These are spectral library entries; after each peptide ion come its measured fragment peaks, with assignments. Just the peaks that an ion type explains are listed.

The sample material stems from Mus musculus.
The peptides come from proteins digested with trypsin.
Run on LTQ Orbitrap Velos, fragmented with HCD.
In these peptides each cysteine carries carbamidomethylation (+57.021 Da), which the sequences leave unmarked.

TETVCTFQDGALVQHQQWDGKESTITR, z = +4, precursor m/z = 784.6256
"231.0974","998" <b2>
"234.0904","231" <int(CT-CO)>
"260.1062","84" <int(VC)>
"262.0850","296" <int(CT)>
"266.1228","171" <int(QH)>
"276.1362","85" <int(FQ)>
"276.1626","71" <y2>
"314.1342","779" <b3-H2O>
"332.1453","421" <b3>
"357.1769","129" <int(DGAL)>
"372.1526","60" <int(QDGA)>
"389.2560","81" <y3>
"394.1836","132" <int(QHQ)>
"409.1514","89" <int(CTF)>
"413.2027","210" <b4-H2O>
"431.2078","56" <b4>
"446.2498","80" <y8²⁺>
"577.3289","430" <y5>
"674.2845","60" <b6-H2O>
"688.3609","78" <y6-H2O>
"706.3728","451" <y6>
"716.3484","105" <y12-NH3²⁺>
"793.3895","306" <y13²⁺>
"834.4659","97" <y7>
"848.4244","135" <y14-H2O²⁺>
"848.9054","246" <y14-NH3²⁺>
"849.4055","302" <y14-NH3²⁺+i>
"857.4253","76" <y14²⁺>
"891.4886","999" <y8>
"898.4279","62" <y15-NH3²⁺>
"963.4828","163" <y16²⁺>
"989.4761","71" <y9-NH3>
"1006.5167","496" <y9>
"1019.0017","63" <y18-NH3²⁺>
"1027.5073","253" <y18²⁺>
"1085.0167","198" <y19²⁺>
"1192.5970","428" <y10>
"1302.6326","68" <y11-H2O>
"1303.6267","123" <y11-NH3>
"1320.6586","336" <y11>
"1431.6735","131" <y12-NH3>
"1448.6865","275" <y12>
"1585.7419","246" <y13>
"1696.7737","97" <y14-NH3>
ID confidence: 99%